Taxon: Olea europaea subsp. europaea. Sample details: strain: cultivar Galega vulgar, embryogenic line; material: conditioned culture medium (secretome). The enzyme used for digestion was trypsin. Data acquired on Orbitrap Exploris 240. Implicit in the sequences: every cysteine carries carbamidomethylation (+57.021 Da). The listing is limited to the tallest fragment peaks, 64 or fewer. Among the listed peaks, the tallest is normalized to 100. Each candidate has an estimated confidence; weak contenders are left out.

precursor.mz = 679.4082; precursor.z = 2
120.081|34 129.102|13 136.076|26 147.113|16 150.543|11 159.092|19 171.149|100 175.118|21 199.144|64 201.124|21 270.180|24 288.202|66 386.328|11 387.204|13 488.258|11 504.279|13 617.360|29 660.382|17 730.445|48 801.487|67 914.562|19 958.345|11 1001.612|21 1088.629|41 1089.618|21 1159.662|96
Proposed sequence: VVASSLALLTDLR
Confidence: almost certain
Molecular formula: C60H108N16O19
Calculated mass: 1356.7977 Da
Precursor error: +3.1 ppm
Explained intensity: 73%
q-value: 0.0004
From protein: ATP:AMP phosphotransferase (OLEA9_A040737, A0A8S0V1E3)
Residues: 443-455
Taxon: Olea europaea
Precursor neutral mass: 1356.802 Da
Annotated peaks: 175.118 -> y1 | 288.202 -> y2 | 504.279 -> y4 | 617.360 -> y5 | 730.445 -> y6 | 801.487 -> y7 | 914.562 -> y8 | 1088.629 -> y10 | 1159.662 -> y11 | 199.144 -> b2 | 270.180 -> b3 | 171.149 -> a2 | 201.124 -> int. SL